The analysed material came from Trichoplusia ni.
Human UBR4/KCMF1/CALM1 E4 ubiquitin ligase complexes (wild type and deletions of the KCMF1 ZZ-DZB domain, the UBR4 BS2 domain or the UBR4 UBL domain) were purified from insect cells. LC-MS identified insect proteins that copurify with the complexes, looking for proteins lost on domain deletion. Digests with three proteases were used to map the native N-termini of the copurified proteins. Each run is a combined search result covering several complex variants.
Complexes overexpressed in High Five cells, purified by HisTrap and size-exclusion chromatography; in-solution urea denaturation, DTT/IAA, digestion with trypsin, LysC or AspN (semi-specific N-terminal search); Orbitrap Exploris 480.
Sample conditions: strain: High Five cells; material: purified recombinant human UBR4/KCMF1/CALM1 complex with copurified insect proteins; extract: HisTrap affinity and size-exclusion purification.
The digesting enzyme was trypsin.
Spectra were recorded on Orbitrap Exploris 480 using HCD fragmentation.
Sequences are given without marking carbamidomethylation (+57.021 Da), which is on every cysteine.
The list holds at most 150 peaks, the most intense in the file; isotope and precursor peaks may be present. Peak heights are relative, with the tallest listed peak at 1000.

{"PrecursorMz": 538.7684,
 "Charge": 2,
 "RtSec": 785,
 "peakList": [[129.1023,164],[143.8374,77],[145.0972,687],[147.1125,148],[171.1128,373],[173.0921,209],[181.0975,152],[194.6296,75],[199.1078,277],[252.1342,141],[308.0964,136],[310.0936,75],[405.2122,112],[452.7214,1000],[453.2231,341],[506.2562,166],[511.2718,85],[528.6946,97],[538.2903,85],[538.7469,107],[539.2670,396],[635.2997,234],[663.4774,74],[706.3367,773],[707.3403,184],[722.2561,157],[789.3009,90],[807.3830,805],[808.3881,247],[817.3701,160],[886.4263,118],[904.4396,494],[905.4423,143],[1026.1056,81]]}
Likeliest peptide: TAPTAETSNGK
Assignment confidence: probable, 90%
PTMs: none; Formula: C43H73N13O19; Monoisotopic mass: 1075.5146 Da; Error: +7.1 ppm; Cleavages seen: 7 of 10; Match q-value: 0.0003; Organism: Trichoplusia ni; Observed mass: 1075.522 Da; Residues the ladder does not order: T1-A2, S8-G10
Assignments:
y9²⁺ 452.7214
y8 807.3830
y7 706.3367
a2 145.0972
y9 904.4396
internal-PT-CO 171.1128
y9²⁺+i 453.2231
internal-PT 199.1078
y8+i 808.3881
y6 635.2997
b2 173.0921
y7+i 707.3403
y5 506.2562
y1-H2O 129.1023
internal-PT-H2O 181.0975
y1 147.1125
y9+i 905.4423
b3-H2O 252.1342
y9-H2O 886.4263
y4 405.2122